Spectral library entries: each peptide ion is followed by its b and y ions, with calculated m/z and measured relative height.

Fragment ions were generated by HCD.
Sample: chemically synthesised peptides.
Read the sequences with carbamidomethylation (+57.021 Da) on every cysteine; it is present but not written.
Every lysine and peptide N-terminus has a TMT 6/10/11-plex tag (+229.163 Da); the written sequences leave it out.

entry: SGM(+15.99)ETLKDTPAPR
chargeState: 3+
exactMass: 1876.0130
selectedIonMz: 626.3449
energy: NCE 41
mz: [175.119, 272.172, 317.202, 343.209, 374.224, 440.262, 507.301, 521.259, 541.309, 563.843, 611.349, 614.367, 650.302, 656.336, 668.863, 678.888, 719.387, 751.349, 803.432, 1013.594, 1126.678, 1503.804]
h: [18, 14, 10, 2, 7, 23, 2, 2, 100, 18, 2, 9, 2, 6, 6, 11, 2, 1, 1, 2, 1, 2]
label: ["y(1)", "y(2)", "b(1)", "y(3)", "b(2)", "y(4)", "y(7)++", "b(3)", "y(5)", "y(8)++", "b(7)++", "y(9)++", "b(4)", "y(6)", "b(8)++", "y(10)++", "b(9)++", "b(5)", "b(11)++", "y(7)", "y(8)", "y(11)"]

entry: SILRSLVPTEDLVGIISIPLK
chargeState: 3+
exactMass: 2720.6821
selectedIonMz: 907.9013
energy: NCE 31
mz: [293.710, 350.252, 376.276, 489.360, 499.832, 586.413, 663.403, 699.497, 720.917, 777.459, 786.529, 826.993, 855.504, 899.613, 912.046, 968.588, 998.656, 1012.116, 1068.646, 1069.718, 1168.787, 1281.871, 1440.826, 1553.910, 1652.978, 1710.000, 1823.109]
h: [6, 1, 8, 3, 3, 100, 3, 13, 31, 28, 32, 39, 61, 25, 54, 33, 12, 24, 8, 19, 4, 3, 2, 2, 2, 2, 1]
label: ["y(3)++", "y(4)++", "y(1)", "y(2)", "b(7)++", "y(3)", "b(10)++", "y(4)", "b(11)++", "b(12)++", "y(5)", "b(13)++", "b(14)++", "y(6)", "b(15)++", "b(16)++", "b(7)", "y(17)++", "b(18)++", "y(8)", "y(9)", "y(10)", "b(11)", "b(12)", "b(13)", "b(14)", "y(15)"]

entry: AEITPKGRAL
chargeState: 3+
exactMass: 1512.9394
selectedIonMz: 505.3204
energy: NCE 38
mz: [132.102, 203.139, 301.207, 416.262, 430.250, 435.790, 486.314, 542.856, 543.334, 549.850, 578.361, 607.377, 644.382, 656.411, 870.572, 971.620]
h: [21, 17, 27, 10, 94, 35, 27, 46, 100, 51, 34, 45, 42, 7, 23, 11]
label: ["y(1)", "y(2)", "b(1)", "y(4)", "b(2)", "y(6)++", "y(7)++", "y(8)++", "b(3)", "b(6)++", "b(7)++", "y(9)++", "b(4)", "b(8)++", "y(6)", "y(7)"]

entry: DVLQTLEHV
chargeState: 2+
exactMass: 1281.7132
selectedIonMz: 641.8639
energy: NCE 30
mz: [255.145, 345.197, 384.188, 444.266, 497.272, 557.350, 583.324, 598.320, 685.408, 786.456, 839.462, 899.540, 938.531, 1028.583]
h: [100, 6, 18, 7, 4, 11, 94, 4, 19, 24, 1, 21, 2, 79]
label: ["y(2)", "b(1)", "y(3)", "b(2)", "y(4)", "b(3)", "b(8)++", "y(5)", "b(4)", "b(5)", "y(7)", "b(6)", "y(8)", "b(7)"]

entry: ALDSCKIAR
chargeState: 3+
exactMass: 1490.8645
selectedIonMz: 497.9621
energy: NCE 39
mz: [175.119, 246.156, 301.207, 358.753, 359.240, 414.291, 438.768, 482.284, 529.318, 539.797, 567.323, 596.339, 616.350, 623.865, 659.384, 776.381, 963.561, 1078.588]
h: [65, 6, 16, 2, 3, 10, 2, 100, 61, 4, 54, 12, 8, 24, 31, 2, 2, 2]
label: ["y(1)", "y(2)", "b(1)", "y(4)++", "y(3)", "b(2)", "y(5)++", "y(6)++", "b(3)", "y(7)++", "b(6)++", "y(8)++", "b(4)", "b(7)++", "b(8)++", "b(5)", "y(6)", "y(7)"]

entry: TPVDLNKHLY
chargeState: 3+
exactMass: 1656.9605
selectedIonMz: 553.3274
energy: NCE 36
mz: [182.081, 295.165, 331.218, 432.224, 452.266, 508.808, 527.339, 613.879, 642.366, 664.382, 682.409, 755.450, 789.482, 869.493, 903.525]
h: [2, 4, 21, 5, 1, 6, 9, 100, 65, 3, 14, 9, 3, 6, 3]
label: ["y(1)", "y(2)", "b(1)", "y(3)", "y(5)++", "y(6)++", "b(3)", "b(7)++", "b(4)", "y(9)++", "b(8)++", "b(5)", "y(4)", "b(6)", "y(5)"]